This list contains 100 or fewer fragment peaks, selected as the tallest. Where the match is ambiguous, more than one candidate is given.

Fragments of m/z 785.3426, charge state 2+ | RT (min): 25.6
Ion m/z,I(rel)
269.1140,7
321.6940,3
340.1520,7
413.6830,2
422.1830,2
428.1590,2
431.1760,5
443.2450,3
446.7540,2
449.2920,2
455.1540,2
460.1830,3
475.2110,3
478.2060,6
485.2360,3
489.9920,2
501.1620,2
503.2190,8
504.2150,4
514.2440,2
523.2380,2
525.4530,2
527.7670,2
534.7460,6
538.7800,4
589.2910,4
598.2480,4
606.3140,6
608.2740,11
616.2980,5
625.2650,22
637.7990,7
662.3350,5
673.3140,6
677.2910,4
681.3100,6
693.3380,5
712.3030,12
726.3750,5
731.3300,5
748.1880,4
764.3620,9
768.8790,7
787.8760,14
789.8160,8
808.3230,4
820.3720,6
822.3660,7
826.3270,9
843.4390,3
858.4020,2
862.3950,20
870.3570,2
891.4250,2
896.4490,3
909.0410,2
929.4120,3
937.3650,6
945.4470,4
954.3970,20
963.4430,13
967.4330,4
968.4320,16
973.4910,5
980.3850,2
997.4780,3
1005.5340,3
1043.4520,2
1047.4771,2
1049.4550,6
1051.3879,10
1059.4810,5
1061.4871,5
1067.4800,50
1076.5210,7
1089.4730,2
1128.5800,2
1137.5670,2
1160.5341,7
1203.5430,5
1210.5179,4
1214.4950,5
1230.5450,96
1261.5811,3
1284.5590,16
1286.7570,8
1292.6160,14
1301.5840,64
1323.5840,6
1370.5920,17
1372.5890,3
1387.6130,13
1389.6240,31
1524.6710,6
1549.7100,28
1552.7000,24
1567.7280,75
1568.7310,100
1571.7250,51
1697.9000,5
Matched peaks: 269.1140 is y2+, 340.1520 is y3+, 503.2190 is y4+, 616.2980 is y5+, 858.4020 is y7+, 945.4470 is y8+, 455.1540 is b4+, 625.2650 is b6+, 712.3030 is b7+, 826.3270 is b8+, 954.3970 is b9+, 1067.4800 is b10+, 1230.5450 is b11+, 1301.5840 is b12+, 808.3230 is b8-H2O+, 937.3650 is b9-NH3+, 1284.5590 is b12-NH3+, 1370.5920 is b13-H2O+
Possible sequences:
1. DDHSAVSNQLYASY (prob. 0.99)
Mods: none
Molecular formula: C67H96N18O26
Explained intensity: 34%
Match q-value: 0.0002
Source protein: Vacuolar proton pump subunit B (L914_09326, W2GS66)
Position in protein: 392-405
Order taken from the database: D1-S4, A5-V6, S13-Y14

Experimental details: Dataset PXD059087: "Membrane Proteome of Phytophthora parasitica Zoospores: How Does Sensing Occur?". Species of origin: Phytophthora nicotianae. Sample details: material: zoospore flagella membrane fraction; time: zoospore stage; medium: V8 liquid medium, then 2% water agar for 7 days, zoospores released in water; extract: membrane-enriched (Mem-PER), SDS-PAGE gel band in-gel tryptic digest. The protease here was trypsin. Acquired on timsTOF Pro.